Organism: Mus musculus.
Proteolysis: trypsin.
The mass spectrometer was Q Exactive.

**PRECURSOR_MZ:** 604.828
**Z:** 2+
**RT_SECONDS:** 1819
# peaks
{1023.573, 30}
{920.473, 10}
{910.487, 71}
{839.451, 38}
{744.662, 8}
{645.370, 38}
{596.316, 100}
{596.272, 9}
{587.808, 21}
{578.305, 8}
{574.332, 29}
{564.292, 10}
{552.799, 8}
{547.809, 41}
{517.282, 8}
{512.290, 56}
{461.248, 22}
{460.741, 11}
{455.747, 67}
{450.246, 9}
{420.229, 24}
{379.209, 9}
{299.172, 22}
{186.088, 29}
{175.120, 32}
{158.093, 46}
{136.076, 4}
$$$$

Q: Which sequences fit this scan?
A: NALAH[+57.0215]ALQSAR (confidence 0.90)

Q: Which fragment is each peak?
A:
158.093	a2+
175.120	y1+
186.088	b2+
299.172	b3+
379.209	int(LAH[+57.0215])
420.229	y7++
450.246	int(ALAH[+57.0215])
455.747	y8++
461.248	y4+
512.290	y9++
547.809	y10++
564.292	b5+
574.332	y5+
596.316	parent-NH3++
645.370	y6+
839.451	y7+
910.487	y8+
1023.573	y9+

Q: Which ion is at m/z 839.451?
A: At m/z 839.451: y7+, corresponding to the last 7 residues (HALQSAR), charge 1+.

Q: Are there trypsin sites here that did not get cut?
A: None present.

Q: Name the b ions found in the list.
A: b2, b3 and b5.

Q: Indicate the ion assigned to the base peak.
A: m/z 596.316 is identified as parent-NH3++, representing the whole peptide after loss of ammonia.